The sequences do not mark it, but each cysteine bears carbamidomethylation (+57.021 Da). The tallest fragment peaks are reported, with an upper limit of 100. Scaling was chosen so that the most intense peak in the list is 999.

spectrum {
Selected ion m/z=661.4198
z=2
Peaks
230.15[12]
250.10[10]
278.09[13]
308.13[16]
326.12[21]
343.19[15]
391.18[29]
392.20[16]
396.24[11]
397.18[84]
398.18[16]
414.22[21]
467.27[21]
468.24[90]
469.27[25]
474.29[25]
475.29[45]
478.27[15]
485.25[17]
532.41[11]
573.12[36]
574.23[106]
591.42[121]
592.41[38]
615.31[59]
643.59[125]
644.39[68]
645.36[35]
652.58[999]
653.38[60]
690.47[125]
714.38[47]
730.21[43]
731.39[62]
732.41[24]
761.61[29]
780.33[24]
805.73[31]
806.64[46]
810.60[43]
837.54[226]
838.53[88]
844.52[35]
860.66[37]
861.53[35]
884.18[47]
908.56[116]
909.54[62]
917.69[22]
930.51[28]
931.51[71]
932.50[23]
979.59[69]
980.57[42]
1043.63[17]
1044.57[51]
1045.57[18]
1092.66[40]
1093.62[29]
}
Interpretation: QTLAAFVPLLLK(+8.01) (very strong)
Modified residues: a heavy SILAC label on K12
Chemical formula: C58[13C]6H108N12[15N]2O15
Calculated monoisotopic mass: 1320.8261 Da
Error: -0.8 ppm
From protein: Condensin complex subunit 1 (NCAPD2, Q15021)
Location: 1009-1020
Species: Homo sapiens
Observed mass: 1320.825 Da
Stretches of unproven order: Q1-T2, P8-K12
What each peak is: [(326.12, "b3-17"), (343.19, "b3"), (396.24, "b4-18"), (397.18, "b4-17"), (398.18, "b4-17 13C"), (414.22, "b4"), (467.27, "b5-18"), (468.24, "b5-17"), (469.27, "b5-17 13C"), (485.25, "b5"), (591.42, "y5"), (592.41, "y5 13C"), (615.31, "b6-17"), (652.58, "precursor-18^2"), (690.47, "y6"), (714.38, "b7-17"), (731.39, "b7"), (732.41, "b7 13C"), (837.54, "y7"), (838.53, "y7 13C"), (908.56, "y8"), (909.54, "y8 13C"), (979.59, "y9"), (980.57, "y9 13C"), (1092.66, "y10"), (1093.62, "y10 13C")]

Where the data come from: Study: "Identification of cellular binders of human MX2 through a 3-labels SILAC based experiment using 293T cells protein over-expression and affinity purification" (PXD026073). The analysed material came from Homo sapiens. Sample conditions: strain: 293T; material: cell lysate; extract: streptavidin affinity purification. Digestion enzyme: trypsin. Run on LTQ Orbitrap Velos. Low-resolution MS/MS; allow 0.5 m/z on fragment masses.